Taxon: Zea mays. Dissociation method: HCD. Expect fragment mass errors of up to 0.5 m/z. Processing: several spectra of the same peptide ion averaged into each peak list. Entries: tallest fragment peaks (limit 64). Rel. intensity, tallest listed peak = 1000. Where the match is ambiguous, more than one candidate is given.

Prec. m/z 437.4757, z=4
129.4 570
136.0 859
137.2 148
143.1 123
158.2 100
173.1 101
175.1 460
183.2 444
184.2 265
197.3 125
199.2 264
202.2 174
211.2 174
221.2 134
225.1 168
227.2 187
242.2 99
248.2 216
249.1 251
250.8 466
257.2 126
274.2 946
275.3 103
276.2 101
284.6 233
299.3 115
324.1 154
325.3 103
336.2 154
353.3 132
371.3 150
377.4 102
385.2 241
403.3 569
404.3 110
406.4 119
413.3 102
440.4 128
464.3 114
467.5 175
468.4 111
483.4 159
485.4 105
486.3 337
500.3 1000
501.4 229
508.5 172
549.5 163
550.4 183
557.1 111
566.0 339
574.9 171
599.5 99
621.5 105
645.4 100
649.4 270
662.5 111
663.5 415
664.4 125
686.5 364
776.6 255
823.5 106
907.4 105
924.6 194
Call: KIEDYFQHSVPEVR
ID confidence: very high
PTMs: none; Molecular formula: C79H119N21O24; Theoretical neutral mass: 1745.8737 Da; Matched intensity: 50%; Cleavages seen: 11 of 13
Fragment ions: imm(Y) at 136.0; y1 at 175.1; y3(2+) at 202.2; b2 at 242.2; y4(2+) at 250.8; y2-NH3 at 257.2; y2 at 274.2; b3-H2O at 353.3; b3 at 371.3; y3-H2O at 385.2; y3 at 403.3; y3+i at 404.3; b4 at 486.3; y4 at 500.3; y4+i at 501.4; b9-H2O(2+) at 566.0; b9(2+) at 574.9; y5 at 599.5; b5 at 649.4; y6 at 686.5; y7 at 823.5